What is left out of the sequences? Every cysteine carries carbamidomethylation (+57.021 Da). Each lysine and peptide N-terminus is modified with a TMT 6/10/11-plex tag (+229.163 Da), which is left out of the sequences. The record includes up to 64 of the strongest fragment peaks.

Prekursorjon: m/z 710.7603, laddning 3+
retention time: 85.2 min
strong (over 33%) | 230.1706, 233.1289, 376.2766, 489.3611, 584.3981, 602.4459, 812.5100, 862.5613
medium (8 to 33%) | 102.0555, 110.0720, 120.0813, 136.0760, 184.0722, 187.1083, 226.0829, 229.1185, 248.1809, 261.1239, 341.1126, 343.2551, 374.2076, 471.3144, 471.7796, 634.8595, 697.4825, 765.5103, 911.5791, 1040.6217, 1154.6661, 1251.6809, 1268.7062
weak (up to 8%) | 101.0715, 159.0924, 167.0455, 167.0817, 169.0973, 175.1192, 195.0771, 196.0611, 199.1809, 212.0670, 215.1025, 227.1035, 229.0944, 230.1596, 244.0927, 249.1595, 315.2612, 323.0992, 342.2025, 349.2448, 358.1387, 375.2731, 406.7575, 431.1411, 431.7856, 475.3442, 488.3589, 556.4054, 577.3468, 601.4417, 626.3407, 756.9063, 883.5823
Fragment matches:
y1+	376.2766
y2+	489.3611
y3+	602.4459
y4+	765.5103
y5+	862.5613
y5++	431.7856
b1+	343.2551
b2+	471.3144
b3+	584.3981
b4+	697.4825
b5+	812.5100
b6+	911.5791
b7+	1040.6217
b8+	1154.6661
b9+	1268.7062
b9-NH3+	1251.6809
a1+	315.2612
a3+	556.4054
a6+	883.5823
internal-DV-CO	187.1083
internal-DV	215.1025
internal-EN-H2O	226.0829
internal-NN	229.0944
internal-LD	229.1185
internal-PY-CO	233.1289
internal-EN	244.0927
internal-PY	261.1239
internal-LLD	342.2025
internal-ENN	358.1387
internal-PYL	374.2076
imm. Q	101.0715
imm. E	102.0555
imm. Y	136.0760
cleaved tag	230.1706
Top candidate: LQLLDVENNPYLIK (near certain)
Modified residues: only the fixed ones
Molecular formula: C93[13C]8H166N20[15N]2O27
Theoretical neutral mass: 2129.2502 Da
Precursor mass error: +4.2 ppm
Share of listed intensity explained: 83%
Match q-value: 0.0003
Protein match: Protein VAC14 homolog (VAC14, I3KYP5)
Position in protein: 685-698
Taxon: Oreochromis niloticus
Order not fixed by the main ion series: none

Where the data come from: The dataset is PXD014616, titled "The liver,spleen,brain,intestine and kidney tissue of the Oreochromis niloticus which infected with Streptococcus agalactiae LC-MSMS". The analysed material came from Oreochromis niloticus niloticus. Nile tilapia were infected with a virulent Streptococcus agalactiae strain (HN016) or its attenuated passage-derived strain (YM001), alongside uninfected controls, to study how the pathogen causes acute meningitis. Host tissues were analysed by TMT-labelled quantitative proteomics with high-pH peptide fractionation. Recorded for this sample: fraction: 5. Enzyme: trypsin. Fragment spectra were generated by HCD and measured on Q Exactive.